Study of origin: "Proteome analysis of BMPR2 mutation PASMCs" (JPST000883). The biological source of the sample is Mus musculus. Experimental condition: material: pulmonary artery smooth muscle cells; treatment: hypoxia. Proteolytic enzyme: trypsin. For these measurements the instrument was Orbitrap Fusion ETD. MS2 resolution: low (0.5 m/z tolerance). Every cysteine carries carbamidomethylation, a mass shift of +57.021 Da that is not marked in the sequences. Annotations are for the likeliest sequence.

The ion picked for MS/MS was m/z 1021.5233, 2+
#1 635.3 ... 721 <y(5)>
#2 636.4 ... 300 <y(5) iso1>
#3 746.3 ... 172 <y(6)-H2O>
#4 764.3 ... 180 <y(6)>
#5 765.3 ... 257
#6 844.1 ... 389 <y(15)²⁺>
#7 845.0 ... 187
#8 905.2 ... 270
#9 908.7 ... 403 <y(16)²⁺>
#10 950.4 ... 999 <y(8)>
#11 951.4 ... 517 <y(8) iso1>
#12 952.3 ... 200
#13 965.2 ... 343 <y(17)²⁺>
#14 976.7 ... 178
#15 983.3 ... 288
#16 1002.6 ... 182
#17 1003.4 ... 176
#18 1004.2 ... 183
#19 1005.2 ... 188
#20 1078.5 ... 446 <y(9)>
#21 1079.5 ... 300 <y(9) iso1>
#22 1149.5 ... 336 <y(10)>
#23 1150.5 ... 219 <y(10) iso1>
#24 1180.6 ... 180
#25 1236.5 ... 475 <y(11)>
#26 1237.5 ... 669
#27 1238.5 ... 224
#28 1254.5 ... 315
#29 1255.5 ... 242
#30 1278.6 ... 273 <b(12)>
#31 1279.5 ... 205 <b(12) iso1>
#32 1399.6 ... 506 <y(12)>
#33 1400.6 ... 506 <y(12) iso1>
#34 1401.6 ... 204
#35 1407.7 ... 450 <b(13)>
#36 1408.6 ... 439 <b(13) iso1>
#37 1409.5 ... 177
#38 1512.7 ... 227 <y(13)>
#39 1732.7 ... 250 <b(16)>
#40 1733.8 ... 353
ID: ILESSLYSAKGEEPVEYK (prob. 99%)
Elemental formula: C92H144N20O32; Calculated mass: 2041.0256 Da; Precursor error: +3.2 ppm; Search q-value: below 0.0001; From protein: Integrin alpha-5 (Itga5, P11688); Stretches of unproven order: G11-E12, P14-E16, Y17-K18